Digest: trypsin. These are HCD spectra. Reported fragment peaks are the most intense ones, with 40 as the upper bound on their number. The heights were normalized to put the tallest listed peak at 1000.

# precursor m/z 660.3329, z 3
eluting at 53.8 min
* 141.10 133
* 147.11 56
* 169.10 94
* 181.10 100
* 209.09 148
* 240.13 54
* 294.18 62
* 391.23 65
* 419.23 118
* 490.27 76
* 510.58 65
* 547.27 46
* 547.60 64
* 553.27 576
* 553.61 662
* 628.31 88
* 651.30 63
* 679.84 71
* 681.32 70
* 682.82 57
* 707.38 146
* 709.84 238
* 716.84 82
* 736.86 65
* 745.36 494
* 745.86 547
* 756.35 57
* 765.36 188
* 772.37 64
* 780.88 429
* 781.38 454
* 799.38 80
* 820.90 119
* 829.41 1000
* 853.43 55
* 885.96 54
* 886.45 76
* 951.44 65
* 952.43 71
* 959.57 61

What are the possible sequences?
[-17.0265]-QPIPAAYNRYDQERFK (secure)

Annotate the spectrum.
829.41 y13^2+ | 553.61 y13^3+ 13C | 553.27 y13^3+ | 745.86 y11^2+ 13C | 745.36 y11^2+ | 781.38 y12^2+ 13C | 780.88 y12^2+ | 709.84 y10^2+ | 765.36 b13^2+ | 209.09 b2 | 707.38 y5 | 141.10 internal-PA-CO | 820.90 y13-NH3^2+ | 419.23 b4 | 181.10 a2 | 169.10 internal-PA | 628.31 y9^2+ | 490.27 b5 | 391.23 a4 | 736.86 y11-NH3^2+ | 772.37 y12-NH3^2+ | 294.18 y2 | 756.35 b13-H2O^2+ | 147.11 y1 | 885.96 y14^2+ | 240.13 internal-PAA